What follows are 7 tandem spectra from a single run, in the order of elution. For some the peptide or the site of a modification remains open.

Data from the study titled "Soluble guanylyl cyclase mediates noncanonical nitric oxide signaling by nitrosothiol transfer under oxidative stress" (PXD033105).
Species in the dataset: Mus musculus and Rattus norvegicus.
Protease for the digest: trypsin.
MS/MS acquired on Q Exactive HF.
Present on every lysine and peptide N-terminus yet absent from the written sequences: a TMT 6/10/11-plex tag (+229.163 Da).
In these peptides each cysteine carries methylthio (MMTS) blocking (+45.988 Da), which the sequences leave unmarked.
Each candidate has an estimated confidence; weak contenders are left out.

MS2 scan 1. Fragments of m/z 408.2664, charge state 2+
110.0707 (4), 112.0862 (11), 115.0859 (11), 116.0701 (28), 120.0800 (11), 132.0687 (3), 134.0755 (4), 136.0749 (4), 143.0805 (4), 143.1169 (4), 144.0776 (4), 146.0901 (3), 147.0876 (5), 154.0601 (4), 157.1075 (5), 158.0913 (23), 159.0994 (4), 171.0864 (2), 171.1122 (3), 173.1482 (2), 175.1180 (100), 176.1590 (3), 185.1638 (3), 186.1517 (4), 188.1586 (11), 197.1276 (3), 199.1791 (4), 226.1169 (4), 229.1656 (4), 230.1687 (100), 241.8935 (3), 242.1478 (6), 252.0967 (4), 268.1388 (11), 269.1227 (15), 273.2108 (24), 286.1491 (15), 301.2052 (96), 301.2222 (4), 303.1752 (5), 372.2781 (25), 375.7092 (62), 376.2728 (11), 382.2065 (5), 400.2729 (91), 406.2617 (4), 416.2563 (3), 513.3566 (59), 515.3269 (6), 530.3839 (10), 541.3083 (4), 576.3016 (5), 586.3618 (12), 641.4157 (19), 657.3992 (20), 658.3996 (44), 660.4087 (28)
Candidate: none found
Neutral mass: 814.518 Da

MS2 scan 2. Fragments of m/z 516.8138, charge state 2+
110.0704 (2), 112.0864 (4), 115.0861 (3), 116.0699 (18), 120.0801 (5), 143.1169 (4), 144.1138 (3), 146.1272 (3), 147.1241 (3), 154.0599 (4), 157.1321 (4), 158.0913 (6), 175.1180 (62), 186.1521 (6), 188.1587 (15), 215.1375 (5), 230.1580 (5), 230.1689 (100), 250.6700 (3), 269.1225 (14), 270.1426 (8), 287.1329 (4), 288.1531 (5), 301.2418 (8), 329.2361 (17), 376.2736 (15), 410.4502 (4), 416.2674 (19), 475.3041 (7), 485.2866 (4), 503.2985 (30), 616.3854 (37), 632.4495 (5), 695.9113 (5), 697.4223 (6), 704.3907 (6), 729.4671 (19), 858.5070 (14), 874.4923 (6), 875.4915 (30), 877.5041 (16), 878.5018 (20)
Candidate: VSSLIER
Conf.: 0.80
Neutral mass: 1031.613 Da
Assigned peaks:
112.0864 → Imm-R-NH3
158.0913 → y1-NH3
175.1180 → y1
230.1689 → cleaved tag
270.1426 → int SSL-H2O
287.1329 → y2-NH3
288.1531 → int SSL
301.2418 → a1
329.2361 → b1
416.2674 → b2
475.3041 → a3
485.2866 → b3-H2O
503.2985 → b3
616.3854 → b4
704.3907 → y6
729.4671 → b5
858.5070 → b6

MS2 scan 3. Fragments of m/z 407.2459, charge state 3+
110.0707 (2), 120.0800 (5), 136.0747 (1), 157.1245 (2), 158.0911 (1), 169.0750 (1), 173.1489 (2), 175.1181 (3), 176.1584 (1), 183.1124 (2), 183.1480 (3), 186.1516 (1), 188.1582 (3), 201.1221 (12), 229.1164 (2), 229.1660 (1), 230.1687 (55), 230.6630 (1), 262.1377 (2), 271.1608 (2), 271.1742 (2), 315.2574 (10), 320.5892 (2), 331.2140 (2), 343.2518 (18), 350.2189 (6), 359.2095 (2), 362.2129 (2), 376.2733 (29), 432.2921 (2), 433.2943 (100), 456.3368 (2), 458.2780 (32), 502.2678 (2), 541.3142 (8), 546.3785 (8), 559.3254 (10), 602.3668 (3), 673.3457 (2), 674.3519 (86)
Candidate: IDTDLGK
Conf.: 0.90
Precursor error: -5.5 ppm; Backbone bonds with an ion: 6 of 6; Neutral mass: 1218.716 Da
Assigned peaks:
201.1221 → int DL-CO
229.1164 → int DL
230.1687 → cleaved tag
315.2574 → a1
343.2518 → b1
376.2733 → y1
433.2943 → y2
458.2780 → b2
541.3142 → b3-H2O
546.3785 → y3
559.3254 → b3
674.3519 → b4

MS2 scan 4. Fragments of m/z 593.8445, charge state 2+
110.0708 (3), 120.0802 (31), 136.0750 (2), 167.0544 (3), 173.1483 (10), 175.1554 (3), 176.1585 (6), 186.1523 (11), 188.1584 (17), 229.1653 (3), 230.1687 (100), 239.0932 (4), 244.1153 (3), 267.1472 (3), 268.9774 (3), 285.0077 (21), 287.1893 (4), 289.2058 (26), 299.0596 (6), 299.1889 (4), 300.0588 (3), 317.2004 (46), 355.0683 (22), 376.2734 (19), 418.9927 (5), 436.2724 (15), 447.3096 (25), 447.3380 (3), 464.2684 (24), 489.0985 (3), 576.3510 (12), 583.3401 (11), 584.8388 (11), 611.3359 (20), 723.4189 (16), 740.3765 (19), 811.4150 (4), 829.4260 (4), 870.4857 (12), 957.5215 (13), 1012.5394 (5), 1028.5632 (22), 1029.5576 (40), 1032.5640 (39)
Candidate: none found
Neutral mass: 1185.674 Da

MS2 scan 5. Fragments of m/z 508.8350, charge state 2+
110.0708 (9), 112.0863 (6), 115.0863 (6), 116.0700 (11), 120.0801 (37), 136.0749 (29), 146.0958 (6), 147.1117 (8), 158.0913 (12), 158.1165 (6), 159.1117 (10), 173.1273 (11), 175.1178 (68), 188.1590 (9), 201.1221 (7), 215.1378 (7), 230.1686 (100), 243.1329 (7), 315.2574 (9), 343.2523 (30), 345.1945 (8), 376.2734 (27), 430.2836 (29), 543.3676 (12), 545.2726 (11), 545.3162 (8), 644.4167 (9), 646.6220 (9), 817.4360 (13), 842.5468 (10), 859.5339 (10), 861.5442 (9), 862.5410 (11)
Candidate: none found
Neutral mass: 1015.655 Da

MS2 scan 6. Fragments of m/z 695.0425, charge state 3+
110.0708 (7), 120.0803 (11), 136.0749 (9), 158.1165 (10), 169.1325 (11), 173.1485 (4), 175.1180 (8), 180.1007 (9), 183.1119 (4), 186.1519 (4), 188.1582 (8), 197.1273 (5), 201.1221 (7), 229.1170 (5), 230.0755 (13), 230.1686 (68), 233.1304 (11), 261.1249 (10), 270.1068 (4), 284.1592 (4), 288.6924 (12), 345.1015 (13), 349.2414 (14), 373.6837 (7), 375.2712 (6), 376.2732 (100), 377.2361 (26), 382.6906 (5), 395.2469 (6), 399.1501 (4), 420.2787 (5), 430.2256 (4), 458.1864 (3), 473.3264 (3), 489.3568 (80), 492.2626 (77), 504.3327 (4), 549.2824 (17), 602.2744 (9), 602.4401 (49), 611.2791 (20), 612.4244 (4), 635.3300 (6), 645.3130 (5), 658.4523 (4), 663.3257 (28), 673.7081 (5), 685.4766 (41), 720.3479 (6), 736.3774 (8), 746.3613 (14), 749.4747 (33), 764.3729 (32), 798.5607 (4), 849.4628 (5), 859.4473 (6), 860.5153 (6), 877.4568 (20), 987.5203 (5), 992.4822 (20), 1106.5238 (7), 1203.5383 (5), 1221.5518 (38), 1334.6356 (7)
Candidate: no confident match
Neutral mass: 2082.106 Da

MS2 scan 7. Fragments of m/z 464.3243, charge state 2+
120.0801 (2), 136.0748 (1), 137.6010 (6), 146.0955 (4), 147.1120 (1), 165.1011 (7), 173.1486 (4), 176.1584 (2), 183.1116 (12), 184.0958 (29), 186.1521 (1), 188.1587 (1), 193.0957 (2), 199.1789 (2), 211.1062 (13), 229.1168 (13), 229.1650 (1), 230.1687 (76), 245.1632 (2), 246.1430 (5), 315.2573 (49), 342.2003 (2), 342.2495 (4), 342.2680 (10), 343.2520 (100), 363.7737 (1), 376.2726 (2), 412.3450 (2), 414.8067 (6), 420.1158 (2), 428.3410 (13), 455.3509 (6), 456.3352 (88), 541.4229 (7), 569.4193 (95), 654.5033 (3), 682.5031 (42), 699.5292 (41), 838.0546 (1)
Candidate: no peptide assigned
Neutral mass: 926.634 Da